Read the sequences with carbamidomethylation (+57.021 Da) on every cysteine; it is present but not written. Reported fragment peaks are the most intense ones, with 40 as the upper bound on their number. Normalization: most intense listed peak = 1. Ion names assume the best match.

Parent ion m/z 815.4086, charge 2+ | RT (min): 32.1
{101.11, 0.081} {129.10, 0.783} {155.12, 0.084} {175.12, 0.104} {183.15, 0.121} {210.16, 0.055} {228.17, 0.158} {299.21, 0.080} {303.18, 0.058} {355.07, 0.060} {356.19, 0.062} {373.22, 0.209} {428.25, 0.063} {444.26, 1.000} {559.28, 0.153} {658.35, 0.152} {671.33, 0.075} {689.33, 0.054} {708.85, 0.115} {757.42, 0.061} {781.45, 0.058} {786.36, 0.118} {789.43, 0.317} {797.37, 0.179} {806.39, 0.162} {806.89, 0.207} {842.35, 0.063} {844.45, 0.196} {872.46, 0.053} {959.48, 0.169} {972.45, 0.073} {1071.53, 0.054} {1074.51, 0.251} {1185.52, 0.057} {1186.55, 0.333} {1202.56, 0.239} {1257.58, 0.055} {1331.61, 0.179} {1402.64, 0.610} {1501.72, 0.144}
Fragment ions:
  175.12 y1 +R
  373.22 y3 +PT
  444.26 y4 +A
  559.28 y5 +D
  658.35 y6 +V
  757.42 y7 +V
  844.45 y8 +S
  959.48 y9 +D
  1074.51 y10 +D
  1202.56 y11 +Q
  1331.61 y12 +E
  1402.64 y13 +A
  1501.72 y14 +V
  228.17 b2 +KV
  299.21 b3 +A
  428.25 b4 +E
  671.33 b6 +QD
  786.36 b7 +D
  972.45 b9 +SV
  1071.53 b10 +V
  1186.55 b11 +D
  1257.58 b12 +A
  356.19 y3-NH3
  1185.52 y11-NH3
  210.16 b2-H2O
  101.11 a1
  806.39 p-H2O(2+)
  806.89 p-NH3(2+)
Best candidate: KVAEQDDSVVDAPTR
Confidence in the match: secure
Alternatives: none
Chemical formula: C67H112N20O27
Precursor mass error: +1.3 ppm
Intensity explained: 72%
Backbone bonds with an ion: 13 of 14
From protein: Damage-control phosphatase ARMT1-like metal-binding domain-containing protein (AXG93_4542s1360, A0A176W2C0)
Organism: Marchantia polymorpha
Measured neutral mass: 1628.803 Da
Order not fixed by the main ion series: P13-T14

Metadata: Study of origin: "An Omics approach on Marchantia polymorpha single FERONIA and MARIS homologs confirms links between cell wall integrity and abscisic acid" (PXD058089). Source organism: Marchantia polymorpha. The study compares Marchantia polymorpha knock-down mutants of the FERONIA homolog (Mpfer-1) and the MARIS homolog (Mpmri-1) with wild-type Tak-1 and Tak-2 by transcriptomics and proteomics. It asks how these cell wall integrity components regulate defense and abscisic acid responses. Recorded for this sample: run type: fraction series; material: thallus with rhizoids; pooled conditions: Tak-1, Tak-2, Mpfer-1, Mpmri-1; extract: strong cation exchange fractionation; fraction: SCX fraction 5. The sample was digested using trypsin. MS/MS on Q Exactive Plus, fragmentation by HCD.